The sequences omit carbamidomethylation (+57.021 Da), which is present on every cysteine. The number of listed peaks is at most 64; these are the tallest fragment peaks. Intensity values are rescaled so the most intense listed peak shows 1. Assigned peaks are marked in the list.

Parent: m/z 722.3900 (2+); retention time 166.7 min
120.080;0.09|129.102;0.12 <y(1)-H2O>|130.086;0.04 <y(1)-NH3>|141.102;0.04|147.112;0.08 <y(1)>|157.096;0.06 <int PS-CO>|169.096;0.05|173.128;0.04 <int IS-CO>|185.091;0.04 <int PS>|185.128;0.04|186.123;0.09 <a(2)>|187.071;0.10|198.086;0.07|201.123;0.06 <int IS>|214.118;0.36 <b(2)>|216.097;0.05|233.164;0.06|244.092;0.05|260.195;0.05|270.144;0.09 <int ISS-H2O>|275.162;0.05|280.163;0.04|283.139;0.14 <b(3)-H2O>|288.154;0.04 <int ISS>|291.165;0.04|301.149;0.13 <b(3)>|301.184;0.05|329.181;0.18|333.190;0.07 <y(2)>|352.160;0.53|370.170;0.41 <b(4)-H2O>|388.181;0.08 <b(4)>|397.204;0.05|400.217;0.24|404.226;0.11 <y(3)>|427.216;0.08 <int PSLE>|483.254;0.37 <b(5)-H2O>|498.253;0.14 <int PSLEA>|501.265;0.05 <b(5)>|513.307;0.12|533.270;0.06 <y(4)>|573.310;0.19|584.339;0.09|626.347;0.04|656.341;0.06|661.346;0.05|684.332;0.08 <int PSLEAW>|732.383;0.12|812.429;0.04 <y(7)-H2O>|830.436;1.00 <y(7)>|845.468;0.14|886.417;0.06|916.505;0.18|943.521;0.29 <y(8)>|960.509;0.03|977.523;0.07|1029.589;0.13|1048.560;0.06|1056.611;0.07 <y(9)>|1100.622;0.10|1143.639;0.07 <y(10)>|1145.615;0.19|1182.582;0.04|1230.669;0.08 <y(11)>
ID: (carb)-GISSLLPSLEAWK - almost certain
Modifications: carbamylation on the N-terminus; Formula: C66H106N16O20; Calculated mass: 1442.7769 Da; Precursor error: -7.9 ppm; Bond coverage: 9 of 12; Source protein: D-3-phosphoglycerate dehydrogenase (PHGDH, O43175); Position in protein: 510-522; Measured neutral mass: 1442.765 Da

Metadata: Source organism: Homo sapiens. Recorded for this sample: run type: fraction series; strain: HEK293; material: cells; dose: 1 mg peptide; fraction: 01. Dissociation method: HCD.